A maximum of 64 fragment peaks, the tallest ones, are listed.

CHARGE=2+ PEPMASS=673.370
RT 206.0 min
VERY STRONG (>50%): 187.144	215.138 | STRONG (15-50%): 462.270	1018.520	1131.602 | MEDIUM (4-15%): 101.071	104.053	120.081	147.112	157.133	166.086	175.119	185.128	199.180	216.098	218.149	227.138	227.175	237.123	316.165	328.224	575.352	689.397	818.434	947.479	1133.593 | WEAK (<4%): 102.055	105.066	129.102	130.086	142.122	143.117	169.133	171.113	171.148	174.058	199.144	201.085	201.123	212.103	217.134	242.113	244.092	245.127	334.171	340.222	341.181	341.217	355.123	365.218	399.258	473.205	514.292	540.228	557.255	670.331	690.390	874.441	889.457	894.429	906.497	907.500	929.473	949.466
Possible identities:
#1 TILAEENLPFAK, probability 99%
Modifications: none | Share of listed intensity explained: 81% | Backbone bonds with an ion: 10 of 11 | From protein: Pre-mRNA cleavage complex 2 protein Pcf11 (PCF11, O94913) | Position in protein: 41-52 | Taxon: Homo sapiens
Marked peaks:
m/z 187.14: a2
m/z 215.14: b2
m/z 462.27: y4
m/z 1018.52: y9
m/z 1131.60: y10
m/z 947.48: y8
m/z 185.13: internal LA
m/z 328.22: b3
m/z 157.13: internal LA-CO
m/z 120.08: F immonium
m/z 818.43: y7
m/z 218.15: y2
m/z 689.40: y6
m/z 227.18: internal IL
m/z 199.18: internal IL-CO
m/z 147.11: y1
m/z 216.10: internal EN-CO
m/z 316.17: internal PFA
m/z 575.35: y5
m/z 129.10: y1-H2O
m/z 130.09: y1-NH3
m/z 217.13: internal PF-CO
m/z 244.09: internal EN
m/z 365.22: y3
m/z 102.06: E immonium
m/z 399.26: b4
m/z 201.09: internal AE
m/z 245.13: internal PF
m/z 929.47: y8-H2O
m/z 201.12: y2-NH3

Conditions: The sample originates from Homo sapiens. Sample details: strain: K562; treatment: none (nuclear proteome); extract: nuclear extract, FASP digest; method: label-free, SAX fractionation; fraction: SAX pH 11. Tandem mass spectra were obtained by HCD.